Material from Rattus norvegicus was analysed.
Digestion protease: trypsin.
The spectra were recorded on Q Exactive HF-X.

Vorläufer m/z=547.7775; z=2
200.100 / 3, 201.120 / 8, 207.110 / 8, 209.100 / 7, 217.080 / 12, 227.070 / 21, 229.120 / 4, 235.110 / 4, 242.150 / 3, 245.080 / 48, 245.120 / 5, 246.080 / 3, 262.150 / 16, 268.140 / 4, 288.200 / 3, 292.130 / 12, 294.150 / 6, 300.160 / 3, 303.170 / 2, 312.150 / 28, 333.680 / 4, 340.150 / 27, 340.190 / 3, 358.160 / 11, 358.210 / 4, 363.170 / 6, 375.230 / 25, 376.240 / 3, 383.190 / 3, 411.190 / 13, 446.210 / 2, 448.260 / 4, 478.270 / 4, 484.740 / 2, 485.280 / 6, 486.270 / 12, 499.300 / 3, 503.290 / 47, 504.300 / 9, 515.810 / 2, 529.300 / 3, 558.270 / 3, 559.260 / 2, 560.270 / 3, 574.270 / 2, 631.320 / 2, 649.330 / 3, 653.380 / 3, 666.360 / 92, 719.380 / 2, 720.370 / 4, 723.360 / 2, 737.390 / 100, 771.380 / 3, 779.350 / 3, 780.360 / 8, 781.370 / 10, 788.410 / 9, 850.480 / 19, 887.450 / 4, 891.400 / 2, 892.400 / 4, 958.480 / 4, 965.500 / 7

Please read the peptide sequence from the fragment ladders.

Precursor neutral mass is 1093.540 Da (m/z 547.7775, charge state 2+).

Reading the y ions from the C-terminus, with water plus a proton (19.018) as the start:
y2 262.150: +243.132 = possibly D + K, or R + S
y3 375.230: +113.080 = L/I
y4 503.290: +128.060 = Q
y5 666.360: +163.070 = Y
y6 737.390: +71.030 = A
y7 850.480: +113.090 = L/I
y8 965.500: +115.020 = D
Subtract the last y ion from the whole peptide (MH+): 129.05 = E

b series (read from the N-terminus; start 1.007, a proton):
b2 245.080: +244.073 = possibly D + E, or M(+15.99) + P
b3 358.160: +113.080 = L/I

So far the sequence reads EDLAYQL<243.132>, with masses in place of the unread parts. Each L may be isoleucine.

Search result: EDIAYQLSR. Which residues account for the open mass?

SR weighs 243.133, for the gap of 243.132.
Calculated mass 1093.540 Da; observed 1093.540 Da.

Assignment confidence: 99%
Fragment matches: 737.390: y6; 666.360: y5; 245.080: b2; 503.290: y4; 340.150: b3-H2O; 375.230: y3; 850.480: y7; 262.150: y2; 411.190: b4-H2O; 292.130: int. YQ; 217.080: a2; 486.270: y4-NH3; 358.160: b3; 965.500: y8; 485.280: y4-H2O; 245.120: y2-NH3; 720.370: y6-NH3; 358.210: y3-NH3; 333.680: y5^2; 649.330: y5-NH3; 242.150: int. QL; 719.380: y6-H2O